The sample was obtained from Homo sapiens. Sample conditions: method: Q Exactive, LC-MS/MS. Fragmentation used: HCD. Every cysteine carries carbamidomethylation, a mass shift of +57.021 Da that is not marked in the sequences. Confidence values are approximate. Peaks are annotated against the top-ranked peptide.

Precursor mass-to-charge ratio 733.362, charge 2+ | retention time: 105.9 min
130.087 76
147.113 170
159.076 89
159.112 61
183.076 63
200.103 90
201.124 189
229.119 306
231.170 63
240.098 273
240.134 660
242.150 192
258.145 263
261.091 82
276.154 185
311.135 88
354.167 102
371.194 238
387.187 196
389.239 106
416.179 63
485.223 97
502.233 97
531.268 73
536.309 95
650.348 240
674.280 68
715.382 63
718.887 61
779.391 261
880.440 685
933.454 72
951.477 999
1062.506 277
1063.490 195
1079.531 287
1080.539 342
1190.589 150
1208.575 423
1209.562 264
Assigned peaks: 147.113 y1+ +K | 276.154 y2+ +E | 389.239 y3+ +L | 536.309 y4+ +F | 650.348 y5+ +N | 779.391 y6+ +Q[+0.9840] | 880.440 y7+ +T | 951.477 y8+ +A | 1079.531 y9+ +Q | 1208.575 y10+ +E | 159.076 b2+ +AS | 258.145 b3+ +V | 387.187 b4+ +E | 130.087 y1-NH3+ | 933.454 y8-H2O+ | 1062.506 y9-NH3+ | 531.268 y9-H2O++ | 240.134 b3-H2O+ | 200.103 internal QA | 201.124 internal VE-CO | 229.119 internal VE | 416.179 internal ATQ[+0.9840]N | 1080.539 y9+ iso1
Putative peptide: ASVEQATQ[+0.9840]NFLEK
Probability: 95%
Also possible: none close
PTMs: deamidation on Q8
Matched intensity: 74%
Backbone bonds with an ion: 11 of 12
Source protein: Catenin alpha-2 (CTNNA2, P26232)
Residues: 62-74
Species: Homo sapiens